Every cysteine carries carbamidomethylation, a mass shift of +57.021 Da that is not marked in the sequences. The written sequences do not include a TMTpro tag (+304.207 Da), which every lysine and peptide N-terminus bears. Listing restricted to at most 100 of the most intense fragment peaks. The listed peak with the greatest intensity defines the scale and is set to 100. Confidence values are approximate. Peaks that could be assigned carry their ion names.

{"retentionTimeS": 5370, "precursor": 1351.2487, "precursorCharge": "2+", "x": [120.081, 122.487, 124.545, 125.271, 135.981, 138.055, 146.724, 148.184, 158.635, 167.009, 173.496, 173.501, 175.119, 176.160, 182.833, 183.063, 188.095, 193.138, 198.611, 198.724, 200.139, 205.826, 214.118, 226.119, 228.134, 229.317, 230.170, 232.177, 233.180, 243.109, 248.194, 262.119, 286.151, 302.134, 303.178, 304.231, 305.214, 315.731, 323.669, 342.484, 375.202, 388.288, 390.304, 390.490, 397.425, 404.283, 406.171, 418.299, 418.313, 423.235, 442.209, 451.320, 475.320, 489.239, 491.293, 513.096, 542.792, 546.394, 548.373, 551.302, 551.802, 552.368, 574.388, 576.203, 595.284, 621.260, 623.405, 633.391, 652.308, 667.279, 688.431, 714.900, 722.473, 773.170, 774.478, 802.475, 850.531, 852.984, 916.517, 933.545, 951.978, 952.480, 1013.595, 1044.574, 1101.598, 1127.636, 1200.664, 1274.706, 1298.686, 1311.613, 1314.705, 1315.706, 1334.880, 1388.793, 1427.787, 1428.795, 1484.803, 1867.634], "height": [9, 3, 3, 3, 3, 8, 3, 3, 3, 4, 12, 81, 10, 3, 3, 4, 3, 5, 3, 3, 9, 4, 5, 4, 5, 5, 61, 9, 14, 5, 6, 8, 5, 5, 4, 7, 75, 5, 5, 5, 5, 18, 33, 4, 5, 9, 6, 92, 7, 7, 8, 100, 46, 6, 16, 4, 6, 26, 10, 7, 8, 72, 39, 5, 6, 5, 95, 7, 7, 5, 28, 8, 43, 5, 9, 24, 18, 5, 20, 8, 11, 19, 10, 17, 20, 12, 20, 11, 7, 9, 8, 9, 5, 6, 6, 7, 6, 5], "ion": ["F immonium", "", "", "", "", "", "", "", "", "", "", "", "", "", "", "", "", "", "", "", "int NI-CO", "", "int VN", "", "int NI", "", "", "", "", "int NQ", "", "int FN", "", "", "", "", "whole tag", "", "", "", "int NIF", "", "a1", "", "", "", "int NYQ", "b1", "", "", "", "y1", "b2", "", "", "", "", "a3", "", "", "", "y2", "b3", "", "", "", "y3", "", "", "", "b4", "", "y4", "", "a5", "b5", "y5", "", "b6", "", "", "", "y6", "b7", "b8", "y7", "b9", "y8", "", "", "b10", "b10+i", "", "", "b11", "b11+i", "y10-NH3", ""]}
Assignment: LGVNNNQGVNIFNYQVATK
Probability: 0.99
Modifications: only the fixed ones; Molecular formula: C108[13C]14H195N29[15N]4O35; Calculated monoisotopic mass: 2700.4844 Da; Share of listed intensity explained: 62%; Backbone bonds with an ion: 18 of 18; Order not fixed by the main ion series: none

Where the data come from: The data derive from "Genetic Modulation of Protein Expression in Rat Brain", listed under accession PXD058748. Origin (species): Rattus norvegicus. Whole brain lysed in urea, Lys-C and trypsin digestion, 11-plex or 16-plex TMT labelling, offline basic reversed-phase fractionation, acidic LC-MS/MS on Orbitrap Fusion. Conditions of this sample: material: whole brain. Enzyme: trypsin. Instrument: Orbitrap Fusion (fragmentation by HCD).